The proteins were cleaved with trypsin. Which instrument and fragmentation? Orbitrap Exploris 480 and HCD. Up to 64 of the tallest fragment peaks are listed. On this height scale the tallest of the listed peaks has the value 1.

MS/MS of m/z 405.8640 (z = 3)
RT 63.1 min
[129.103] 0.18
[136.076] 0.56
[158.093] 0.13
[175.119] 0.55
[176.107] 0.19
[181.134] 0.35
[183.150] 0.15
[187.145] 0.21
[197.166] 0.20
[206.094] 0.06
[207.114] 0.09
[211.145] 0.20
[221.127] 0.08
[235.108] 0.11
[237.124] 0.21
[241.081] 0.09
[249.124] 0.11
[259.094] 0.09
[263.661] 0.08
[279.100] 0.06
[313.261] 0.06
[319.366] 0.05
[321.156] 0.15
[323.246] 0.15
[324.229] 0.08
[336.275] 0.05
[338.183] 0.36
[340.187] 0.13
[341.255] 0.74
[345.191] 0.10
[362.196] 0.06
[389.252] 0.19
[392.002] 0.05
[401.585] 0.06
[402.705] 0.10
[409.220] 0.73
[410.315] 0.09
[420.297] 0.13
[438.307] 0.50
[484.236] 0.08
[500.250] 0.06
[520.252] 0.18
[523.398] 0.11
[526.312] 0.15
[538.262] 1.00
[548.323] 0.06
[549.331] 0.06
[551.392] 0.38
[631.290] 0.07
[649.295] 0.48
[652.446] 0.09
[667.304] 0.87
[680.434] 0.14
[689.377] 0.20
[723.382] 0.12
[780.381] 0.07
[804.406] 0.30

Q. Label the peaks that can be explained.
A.
| m/z | ion |
|---|---|
| 175.12 | y1 |
| 389.25 | y3 |
| 526.31 | y4 |
| 263.66 | y4++ |
| 689.38 | y5 |
| 345.19 | y5++ |
| 804.41 | y6 |
| 402.71 | y6++ |
| 484.24 | y7++ |
| 249.12 | b2 |
| 158.09 | y1-NH3 |
| 221.13 | a2 |
| 136.08 | imm Y |

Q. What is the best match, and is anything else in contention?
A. {"FTYDYHTLR": 0.99}

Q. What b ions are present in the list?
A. b2.

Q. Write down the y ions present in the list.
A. y1, y3, y4, y5, y6 and y7.

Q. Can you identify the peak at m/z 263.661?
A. The identity of the m/z 263.661 peak is y4++: the last 4 residues (HTLR), charge 2+.